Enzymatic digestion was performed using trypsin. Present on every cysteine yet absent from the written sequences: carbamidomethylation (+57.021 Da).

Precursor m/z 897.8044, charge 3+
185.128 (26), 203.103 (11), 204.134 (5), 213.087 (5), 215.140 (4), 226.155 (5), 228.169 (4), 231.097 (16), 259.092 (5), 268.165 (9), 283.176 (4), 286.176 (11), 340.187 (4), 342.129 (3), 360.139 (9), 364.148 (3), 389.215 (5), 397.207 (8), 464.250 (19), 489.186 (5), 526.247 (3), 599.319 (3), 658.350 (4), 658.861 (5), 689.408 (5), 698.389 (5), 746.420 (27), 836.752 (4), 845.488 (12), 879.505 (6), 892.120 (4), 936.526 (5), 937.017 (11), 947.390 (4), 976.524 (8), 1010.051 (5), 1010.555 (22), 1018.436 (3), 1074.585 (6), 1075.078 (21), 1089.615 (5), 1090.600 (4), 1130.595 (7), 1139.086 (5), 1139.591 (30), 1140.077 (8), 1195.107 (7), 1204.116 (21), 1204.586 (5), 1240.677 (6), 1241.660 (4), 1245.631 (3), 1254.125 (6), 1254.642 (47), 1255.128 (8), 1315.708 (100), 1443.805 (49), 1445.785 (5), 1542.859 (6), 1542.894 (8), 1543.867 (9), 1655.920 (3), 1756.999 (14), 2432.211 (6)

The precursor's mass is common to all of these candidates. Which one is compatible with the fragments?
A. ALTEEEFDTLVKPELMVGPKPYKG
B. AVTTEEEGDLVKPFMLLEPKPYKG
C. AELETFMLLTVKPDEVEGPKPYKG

A, i.e. ALTEEEFDTLVKPELMVGPKPYKG.

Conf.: high, 99%
Fragment annotation:
204.13 → y2
464.25 → y4
689.41 → y6
746.42 → y7
845.49 → y8
976.52 → y9
1089.62 → y10
1315.71 → y12
658.35 → y12 2+
1443.81 → y13
1542.86 → y14
1757.00 → y16
936.53 → y17 2+
1010.05 → y18 2+
1074.59 → y19 2+
1139.09 → y20 2+
1254.13 → y22 2+
185.13 → b2
286.18 → b3
1130.60 → y20-NH3 2+
1195.11 → y21-NH3 2+
1245.63 → y22-NH3 2+
268.17 → b3-H2O
397.21 → b4-H2O
526.25 → b5-H2O
1018.44 → b9-H2O
892.12 → p-NH3 3+
203.10 → int. TE-CO
213.09 → int. TE-H2O
215.14 → int. LT
226.16 → int. KP
228.17 → int. VK
231.10 → int. TE
259.09 → int. EE
283.18 → int. GPK
340.19 → int. PEL
342.13 → int. TEE-H2O
360.14 → int. TEE
364.15 → int. FDT
389.22 → int. KPY
1543.87 → y14 13C